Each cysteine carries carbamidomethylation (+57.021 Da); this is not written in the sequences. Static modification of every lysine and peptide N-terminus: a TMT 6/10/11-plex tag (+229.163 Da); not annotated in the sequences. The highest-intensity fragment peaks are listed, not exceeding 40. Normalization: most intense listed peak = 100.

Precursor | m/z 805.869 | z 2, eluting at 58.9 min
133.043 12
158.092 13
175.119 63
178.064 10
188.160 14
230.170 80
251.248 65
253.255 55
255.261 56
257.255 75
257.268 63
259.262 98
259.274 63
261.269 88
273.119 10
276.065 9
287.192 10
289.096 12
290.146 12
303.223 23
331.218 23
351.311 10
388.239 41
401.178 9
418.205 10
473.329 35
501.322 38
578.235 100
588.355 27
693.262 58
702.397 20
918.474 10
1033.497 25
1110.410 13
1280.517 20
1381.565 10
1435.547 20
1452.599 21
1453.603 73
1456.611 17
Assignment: TGISNTDDCQDR, probability 99%
Modifications: only the fixed ones | Elemental formula: C59[13C]4H104N19[15N]O27S | Calculated monoisotopic mass: 1609.7205 Da | Cleavages seen: 10 of 11 | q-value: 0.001 | Protein match: Alkylglycerone-phosphate synthase (MGAL_10B028680, A0A8B6D7H3) | Protein positions: 131-142 | Taxon: Mytilus galloprovincialis | Neutral mass: 1609.723 Da | Residues the ladder does not order: T6-D7
Ion assignments:
* 133.043 = C(cam) immonium
* 158.092 = y1-NH3
* 175.119 = y1
* 230.170 = tag ion
* 273.119 = y2-NH3
* 290.146 = y2
* 303.223 = a1
* 331.218 = b1
* 388.239 = b2
* 401.178 = y3-NH3
* 418.205 = y3
* 473.329 = a3
* 501.322 = b3
* 578.235 = y4
* 588.355 = b4
* 693.262 = y5
* 702.397 = b5
* 918.474 = b7
* 1033.497 = b8
* 1110.410 = y9
* 1280.517 = y11

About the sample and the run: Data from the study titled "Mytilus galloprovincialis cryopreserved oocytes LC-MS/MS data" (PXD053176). This one is from Mytilus galloprovincialis. Cleavage enzyme: trypsin. Data acquired on LTQ Orbitrap Elite.